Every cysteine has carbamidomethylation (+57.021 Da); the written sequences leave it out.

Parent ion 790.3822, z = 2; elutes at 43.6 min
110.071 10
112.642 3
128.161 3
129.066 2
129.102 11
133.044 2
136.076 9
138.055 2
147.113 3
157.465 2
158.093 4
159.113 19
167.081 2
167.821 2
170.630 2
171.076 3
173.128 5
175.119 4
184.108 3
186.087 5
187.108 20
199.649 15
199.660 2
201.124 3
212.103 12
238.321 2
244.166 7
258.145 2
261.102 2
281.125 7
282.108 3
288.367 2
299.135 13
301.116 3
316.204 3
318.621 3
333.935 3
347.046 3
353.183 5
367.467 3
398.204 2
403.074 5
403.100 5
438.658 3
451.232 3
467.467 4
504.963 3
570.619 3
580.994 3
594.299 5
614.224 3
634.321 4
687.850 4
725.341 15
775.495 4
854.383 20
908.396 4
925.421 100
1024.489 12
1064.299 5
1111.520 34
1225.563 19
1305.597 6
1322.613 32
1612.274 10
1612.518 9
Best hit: SVAPNSVAEMNGTFR (99%)
Formula: C66H106N20O23S
Calculated monoisotopic mass: 1578.7460 Da
Precursor mass error: +2.4 ppm
Matched intensity: 64%
Cleavages seen: 10 of 14
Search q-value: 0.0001
Protein match: Putative multiple pdz domain protein (A0A3Q0KQL5)
Location: 1533-1547
Precursor neutral mass: 1578.750 Da
Order not shown by the fragments: S1-V2, N11-F14
Peak assignments:
158.093  y1-NH3
159.113  a2
175.119  y1
184.108  int(PN-CO)
187.108  b2
212.103  int(PN)
258.145  b3
281.125  int(PNS-H2O)
299.135  int(PNS)
398.204  int(PNSV)
451.232  b5-H2O
594.299  y5
725.341  y6
854.383  y7
908.396  y8-NH3
925.421  y8
1024.489  y9
1111.520  y10
1225.563  y11
1305.597  y12-NH3
1322.613  y12

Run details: Species: Schistosoma mansoni. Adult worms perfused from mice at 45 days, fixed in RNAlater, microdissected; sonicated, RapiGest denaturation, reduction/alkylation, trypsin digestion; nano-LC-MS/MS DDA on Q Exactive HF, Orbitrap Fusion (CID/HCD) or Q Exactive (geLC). The sample: material: esophageal fragment; time: adult, 45 days after mouse infection. Protease used: trypsin.